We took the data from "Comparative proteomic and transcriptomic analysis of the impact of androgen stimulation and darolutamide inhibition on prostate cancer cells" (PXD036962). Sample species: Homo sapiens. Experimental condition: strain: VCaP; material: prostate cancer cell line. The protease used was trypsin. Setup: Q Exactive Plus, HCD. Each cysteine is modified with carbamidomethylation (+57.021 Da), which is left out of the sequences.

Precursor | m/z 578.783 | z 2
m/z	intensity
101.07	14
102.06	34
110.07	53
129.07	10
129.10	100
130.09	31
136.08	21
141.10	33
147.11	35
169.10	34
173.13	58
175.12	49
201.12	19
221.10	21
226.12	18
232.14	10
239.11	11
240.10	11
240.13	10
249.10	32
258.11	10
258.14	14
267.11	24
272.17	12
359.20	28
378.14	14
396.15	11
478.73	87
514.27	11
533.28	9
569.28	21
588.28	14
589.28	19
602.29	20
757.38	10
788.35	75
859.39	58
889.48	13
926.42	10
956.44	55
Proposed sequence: SLPAGEQDSPR
P(correct): 0.99
Monoisotopic mass: 1155.5520 Da; Intensity explained: 56%; Bond coverage: 7 of 10; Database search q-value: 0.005; Precursor neutral mass: 1155.551 Da; Peptide ends: one end was not made by the enzyme; Residues the ladder does not order: S1-L2, G5-E6, Q7-D8
What each peak is:
101.07	14	immonium Q
102.06	34	immonium E
110.07	53	unknown
129.07	10	int AG
129.10	100	unknown
130.09	31	unknown
136.08	21	unknown
141.10	33	int PA-CO
147.11	35	unknown
169.10	34	int PA
173.13	58	a2
175.12	49	y1
201.12	19	b2
221.10	21	unknown
226.12	18	int PAG
232.14	10	unknown
239.11	11	unknown
240.10	11	int EQ-H2O
240.13	10	unknown
249.10	32	unknown
258.11	10	int EQ
258.14	14	unknown
267.11	24	unknown
272.17	12	y2
359.20	28	y3
378.14	14	unknown
396.15	11	unknown
478.73	87	y9++
514.27	11	unknown
533.28	9	unknown
569.28	21	unknown
588.28	14	unknown
589.28	19	unknown
602.29	20	y5
757.38	10	unknown
788.35	75	y7
859.39	58	y8
889.48	13	unknown
926.42	10	unknown
956.44	55	y9